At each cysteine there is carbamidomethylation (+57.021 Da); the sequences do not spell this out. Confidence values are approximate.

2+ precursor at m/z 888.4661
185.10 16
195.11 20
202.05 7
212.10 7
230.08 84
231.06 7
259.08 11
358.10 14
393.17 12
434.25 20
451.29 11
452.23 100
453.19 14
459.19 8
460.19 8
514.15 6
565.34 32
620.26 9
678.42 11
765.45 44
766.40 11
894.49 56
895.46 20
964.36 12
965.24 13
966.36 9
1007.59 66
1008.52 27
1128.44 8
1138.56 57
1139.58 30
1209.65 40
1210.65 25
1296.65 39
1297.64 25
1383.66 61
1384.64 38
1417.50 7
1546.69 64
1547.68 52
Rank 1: TQYSSAMLESLLPGIR[Label:13C(6)15N(4)]
Reliability: confident, 99%
Formula: C71[13C]6H128N16[15N]4O25S | Precursor error: +0.8 ppm | Organism: Homo sapiens
Marked peaks:
185.10	y1 +R[Label:13C(6)15N(4)]
452.23	y4 +PGI
565.34	y5 +L
678.42	y6 +L
765.45	y7 +S
894.49	y8 +E
1007.59	y9 +L
1138.56	y10 +M
1209.65	y11 +A
1296.65	y12 +S
1383.66	y13 +S
1546.69	y14 +Y
230.08	b2 +TQ
393.17	b3 +Y
434.25	y4-H2O
212.10	b2-H2O
620.26	b6-H2O
202.05	a2
453.19	y4 iso1
766.40	y7 iso1
895.46	y8 iso1
1008.52	y9 iso1
1139.58	y10 iso1
1210.65	y11 iso1
1297.64	y12 iso1
1384.64	y13 iso1
1547.68	y14 iso1

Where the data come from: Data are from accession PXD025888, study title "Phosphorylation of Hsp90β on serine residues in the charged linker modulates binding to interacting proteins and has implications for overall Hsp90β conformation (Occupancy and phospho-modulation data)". The sample originates from Homo sapiens. MS instrument: Orbitrap Fusion. Expect fragment mass errors of up to 0.5 m/z.